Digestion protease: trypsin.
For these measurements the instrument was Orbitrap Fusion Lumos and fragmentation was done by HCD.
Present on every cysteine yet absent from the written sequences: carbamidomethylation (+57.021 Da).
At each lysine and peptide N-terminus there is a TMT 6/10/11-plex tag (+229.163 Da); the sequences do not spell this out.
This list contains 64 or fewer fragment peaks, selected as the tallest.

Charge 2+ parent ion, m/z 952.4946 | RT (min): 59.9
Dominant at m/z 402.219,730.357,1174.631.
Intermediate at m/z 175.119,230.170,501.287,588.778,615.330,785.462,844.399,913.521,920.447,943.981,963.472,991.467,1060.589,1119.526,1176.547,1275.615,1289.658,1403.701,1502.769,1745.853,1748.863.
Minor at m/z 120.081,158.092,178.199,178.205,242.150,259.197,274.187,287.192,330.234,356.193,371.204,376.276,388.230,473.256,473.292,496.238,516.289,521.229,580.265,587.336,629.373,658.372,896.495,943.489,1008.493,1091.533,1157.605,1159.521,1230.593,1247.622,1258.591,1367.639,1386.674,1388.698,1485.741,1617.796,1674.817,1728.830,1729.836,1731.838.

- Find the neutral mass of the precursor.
  1902.975 Da, calculated as (m/z − 1.00728) × 2.

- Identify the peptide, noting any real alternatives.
  GDVNDNFQGVLQNVR
Posterior probability: 99%

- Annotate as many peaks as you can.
  imm(F) 120.081; y1-NH3 158.092; y1 175.119; tag ion 230.170; int LQ 242.150; a1 259.197; y2 274.187; b1 287.192; int LQN 356.193; y3-NH3 371.204; y3 388.230; b2 402.219; a3 473.292; b3 501.287; y4 516.289; a4 587.336; b4 615.330; y5 629.373; b5 730.357; y7 785.462; b6 844.399; y8-NH3 896.495; y8 913.521; p-H2O++ 943.489; p-NH3++ 943.981; a7 963.472; b7 991.467; y9 1060.589; a8 1091.533; b8 1119.526; y10-NH3 1157.605; b9-NH3 1159.521; y10 1174.631; b9 1176.547; a10 1247.622; b10-NH3 1258.591; b10 1275.615; y11 1289.658; y12-NH3 1386.674; b11 1388.698; y12 1403.701; y13-NH3 1485.741; y13 1502.769; y14 1617.796